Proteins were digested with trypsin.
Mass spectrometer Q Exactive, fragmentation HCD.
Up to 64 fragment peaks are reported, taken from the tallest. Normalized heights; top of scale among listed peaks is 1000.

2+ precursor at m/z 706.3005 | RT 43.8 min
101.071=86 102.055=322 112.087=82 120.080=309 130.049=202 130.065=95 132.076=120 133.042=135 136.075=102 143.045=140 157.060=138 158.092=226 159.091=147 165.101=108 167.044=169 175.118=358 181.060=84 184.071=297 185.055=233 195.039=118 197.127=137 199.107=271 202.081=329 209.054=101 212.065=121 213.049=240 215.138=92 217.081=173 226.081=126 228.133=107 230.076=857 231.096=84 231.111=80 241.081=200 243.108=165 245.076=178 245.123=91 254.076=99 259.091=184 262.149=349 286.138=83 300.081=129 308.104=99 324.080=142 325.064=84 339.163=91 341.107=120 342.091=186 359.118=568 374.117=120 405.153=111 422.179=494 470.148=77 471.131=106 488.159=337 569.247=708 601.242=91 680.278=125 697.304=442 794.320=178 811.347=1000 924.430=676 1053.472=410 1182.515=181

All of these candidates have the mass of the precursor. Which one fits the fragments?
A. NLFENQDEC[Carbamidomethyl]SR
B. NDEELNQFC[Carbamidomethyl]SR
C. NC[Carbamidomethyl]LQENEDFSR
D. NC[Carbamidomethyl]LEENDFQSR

The answer is B.

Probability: 99%
Peak identities: 811.35 -> y6, 230.08 -> b2, 569.25 -> y4, 924.43 -> y7, 359.12 -> b3, 422.18 -> y3, 697.30 -> y5, 1053.47 -> y8, 175.12 -> y1, 262.15 -> y2, 488.16 -> b4, 202.08 -> a2, 102.06 -> imm E, 120.08 -> imm F, 213.05 -> b2-NH3, 158.09 -> y1-NH3, 241.08 -> EE-H2O internal, 342.09 -> b3-NH3, 259.09 -> EE internal, 1182.52 -> y9, 794.32 -> y6-NH3, 245.08 -> DE internal, 217.08 -> DE-CO internal, 243.11 -> NQ internal, 133.04 -> imm C(cam), 680.28 -> y5-NH3, 212.07 -> b2-H2O, 341.11 -> b3-H2O, 374.12 -> DEE internal, 405.15 -> y3-NH3, 228.13 -> LN internal, 471.13 -> b4-NH3, 308.10 -> FC[Carbamidomethyl] internal, 245.12 -> y2-NH3, 601.24 -> b5, 101.07 -> imm Q, 231.10 -> EE-CO internal, 112.09 -> imm R-NH3, 470.15 -> b4-H2O